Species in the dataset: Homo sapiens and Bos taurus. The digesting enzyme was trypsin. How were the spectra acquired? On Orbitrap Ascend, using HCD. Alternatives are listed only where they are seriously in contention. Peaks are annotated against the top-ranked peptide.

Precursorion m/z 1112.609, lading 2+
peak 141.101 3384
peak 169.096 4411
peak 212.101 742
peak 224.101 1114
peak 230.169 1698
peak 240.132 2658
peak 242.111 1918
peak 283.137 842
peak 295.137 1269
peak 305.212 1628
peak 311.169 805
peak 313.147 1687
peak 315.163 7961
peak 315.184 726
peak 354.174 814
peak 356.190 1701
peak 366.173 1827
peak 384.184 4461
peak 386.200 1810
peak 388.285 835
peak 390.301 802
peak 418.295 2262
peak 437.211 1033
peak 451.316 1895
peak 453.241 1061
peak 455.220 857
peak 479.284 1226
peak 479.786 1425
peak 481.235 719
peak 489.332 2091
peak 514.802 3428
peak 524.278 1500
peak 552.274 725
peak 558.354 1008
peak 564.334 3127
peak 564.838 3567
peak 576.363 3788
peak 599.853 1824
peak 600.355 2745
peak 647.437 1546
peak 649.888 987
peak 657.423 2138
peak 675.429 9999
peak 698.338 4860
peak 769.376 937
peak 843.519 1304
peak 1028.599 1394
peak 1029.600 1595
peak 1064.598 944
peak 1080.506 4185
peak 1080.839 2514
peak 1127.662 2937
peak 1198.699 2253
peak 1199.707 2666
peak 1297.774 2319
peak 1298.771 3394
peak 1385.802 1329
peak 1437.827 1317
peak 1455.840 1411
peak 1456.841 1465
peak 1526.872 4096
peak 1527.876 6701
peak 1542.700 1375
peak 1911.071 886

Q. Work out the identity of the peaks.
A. 315.163 = y4 | 386.200 = y5 | 698.338 = y9 | 769.376 = y10 | 418.295 = b1 | 489.332 = b2 | 576.363 = b3 | 675.429 = b4 | 843.519 = b6 | 1028.599 = b9 | 1127.662 = b10 | 1198.699 = b11 | 1297.774 = b12 | 1455.840 = b14 | 1526.872 = b15 | 558.354 = b3-18 | 657.423 = b4-18 | 1437.827 = b14-18 | 390.301 = a1 | 647.437 = a4 | 224.101 = internal PGS-18 | 240.132 = internal AAP | 242.111 = internal PGS | 283.137 = internal PAGG | 311.169 = internal AAPA | 313.147 = internal APGS | 354.174 = internal PAGGA | 384.184 = internal PGSAA | 453.241 = internal PAGGAV | 481.235 = internal PGSAAP | 305.212 = intact tag | 1029.600 = b9 13C | 1199.707 = b11 13C | 1298.771 = b12 13C | 1456.841 = b14 13C | 1527.876 = b15 13C

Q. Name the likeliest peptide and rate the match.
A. [+304.2071]-LASVPAGGAVAVSAAPGSAAPAAG
Confidence in the match: 99%